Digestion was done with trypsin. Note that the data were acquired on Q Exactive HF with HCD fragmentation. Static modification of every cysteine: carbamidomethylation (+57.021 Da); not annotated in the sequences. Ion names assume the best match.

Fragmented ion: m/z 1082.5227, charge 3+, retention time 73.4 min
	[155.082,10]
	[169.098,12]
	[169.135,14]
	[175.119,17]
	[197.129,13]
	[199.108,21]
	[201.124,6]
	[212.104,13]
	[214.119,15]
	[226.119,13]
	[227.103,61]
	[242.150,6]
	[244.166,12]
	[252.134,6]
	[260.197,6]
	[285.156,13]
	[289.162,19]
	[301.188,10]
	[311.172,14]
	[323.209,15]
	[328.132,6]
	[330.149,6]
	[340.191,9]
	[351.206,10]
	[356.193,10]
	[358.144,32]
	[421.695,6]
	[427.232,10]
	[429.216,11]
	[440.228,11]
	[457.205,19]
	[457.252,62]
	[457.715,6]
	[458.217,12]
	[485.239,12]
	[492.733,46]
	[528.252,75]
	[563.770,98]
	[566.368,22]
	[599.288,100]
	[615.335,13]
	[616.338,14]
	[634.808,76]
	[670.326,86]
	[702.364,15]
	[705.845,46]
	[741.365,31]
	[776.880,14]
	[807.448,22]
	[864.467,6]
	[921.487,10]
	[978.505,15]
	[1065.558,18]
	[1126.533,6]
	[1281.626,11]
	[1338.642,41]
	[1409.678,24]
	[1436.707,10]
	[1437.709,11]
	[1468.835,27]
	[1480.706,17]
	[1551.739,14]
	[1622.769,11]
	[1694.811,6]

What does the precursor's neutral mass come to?
The value is 3244.546 Da, the product of (m/z − 1.00728) and 3.

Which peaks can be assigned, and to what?
175.119 -> y1; 289.162 -> y3; 457.252 -> y5; 807.448 -> y9; 864.467 -> y10; 921.487 -> y11; 978.505 -> y12; 1281.626 -> y15; 1338.642 -> y16; 1409.678 -> y17; 1480.706 -> y18; 1551.739 -> y19; 421.695 -> b8^2+; 492.733 -> b10^2+; 528.252 -> b11^2+; 1126.533 -> b12; 563.770 -> b12^2+; 599.288 -> b13^2+; 634.808 -> b14^2+; 670.326 -> b15^2+; 705.845 -> b16^2+; 741.365 -> b17^2+; 776.880 -> b18^2+; 1694.811 -> b20; 440.228 -> y5-NH3; 155.082 -> int. GP; 169.098 -> int. PA; 169.135 -> int. PV-CO; 197.129 -> int. PV; 212.104 -> int. GGP; 214.119 -> int. AAA; 226.119 -> int. PAG; 252.134 -> int. PGP; 285.156 -> int. AAAA; 311.172 -> int. PAAA; 351.206 -> int. PGPV

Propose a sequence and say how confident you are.
  [+42.0106]-M[+15.9949]DRPAAAAAAAAAAAAAAAAAAAGSESGGGPGPVPAGGR (0.99)

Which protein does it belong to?
phosphatidylinositol-3,5-bisphosphate 3-phosphatase (MTMR1, A0ABI7VRC5), residues 1 to 39.

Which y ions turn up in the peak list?
y1, y3, y5, y9, y10, y11, y12, y15, y16, y17, y18 and y19.

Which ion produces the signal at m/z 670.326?
m/z 670.326 corresponds to b15^2+, i.e. the first 15 residues (MDRPAAAAAAAAAAA), charge 2+.